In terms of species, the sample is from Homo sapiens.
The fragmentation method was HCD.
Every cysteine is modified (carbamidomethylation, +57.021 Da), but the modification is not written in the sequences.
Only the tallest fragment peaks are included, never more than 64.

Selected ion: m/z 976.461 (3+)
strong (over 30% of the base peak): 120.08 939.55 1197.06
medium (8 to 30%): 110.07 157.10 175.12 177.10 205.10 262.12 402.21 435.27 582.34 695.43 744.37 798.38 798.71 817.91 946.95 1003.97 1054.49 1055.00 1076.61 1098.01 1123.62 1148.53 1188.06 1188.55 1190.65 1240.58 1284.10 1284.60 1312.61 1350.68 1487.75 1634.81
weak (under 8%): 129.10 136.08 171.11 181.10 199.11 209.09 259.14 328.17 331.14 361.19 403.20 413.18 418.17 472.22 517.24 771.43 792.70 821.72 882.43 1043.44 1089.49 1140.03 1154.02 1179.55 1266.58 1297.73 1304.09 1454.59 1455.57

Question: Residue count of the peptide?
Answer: It has 25 residues.

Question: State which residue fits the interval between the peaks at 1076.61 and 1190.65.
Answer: Observed difference: 114.04. Matching residue: asparagine (N). Residue mass: 114.04.

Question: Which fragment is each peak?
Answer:
- 1197.06: y19++
- 120.08: F immonium
- 939.55: y7+
- 1098.01: y17++
- 1188.55: y19-NH3++
- 1240.58: y20++
- 1350.68: y10+
- 1148.53: y18++
- 1284.60: y21++ 13C
- 175.12: y1+
- 1055.00: y16++ 13C
- 1312.61: y22++
- 1003.97: y15++
- 744.37: y11++
- 205.10: internal GF
- 1487.75: y11+
- 1054.49: y16++
- 435.27: y3+
- 1076.61: y8+
- 1284.10: y21++
- 582.34: y4+
- 817.91: y12++
- 262.12: internal GFG
- 1190.65: y9+
- 157.10: b2+
- 110.07: H immonium
- 177.10: internal GF-CO
- 1188.06: y19-H2O++
- 695.43: y5+
- 946.95: y14++
- 1634.81: y12+
- 882.43: y13++
- 199.11: internal PT
- 129.10: a2+
- 1089.49: y17-NH3++
- 361.19: b4+
- 517.24: b6-H2O+
- 1043.44: b19++
- 171.11: internal PT-CO
- 1304.09: y22-NH3++
- 1140.03: y18-NH3++
- 181.10: internal PT-H2O

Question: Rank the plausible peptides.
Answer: VGFGSSPTSTNEEFHCNHPFLFFIR [almost certain, 99%]

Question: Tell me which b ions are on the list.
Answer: b2, b4 and b19.

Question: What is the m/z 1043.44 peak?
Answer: m/z 1043.44 is assigned as b19++, that is, the first 19 residues (VGFGSSPTSTNEEFHCNHP), charge 2+.

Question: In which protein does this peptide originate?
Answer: Serpin B3 (SERPINB3, P29508), residues 350 to 374.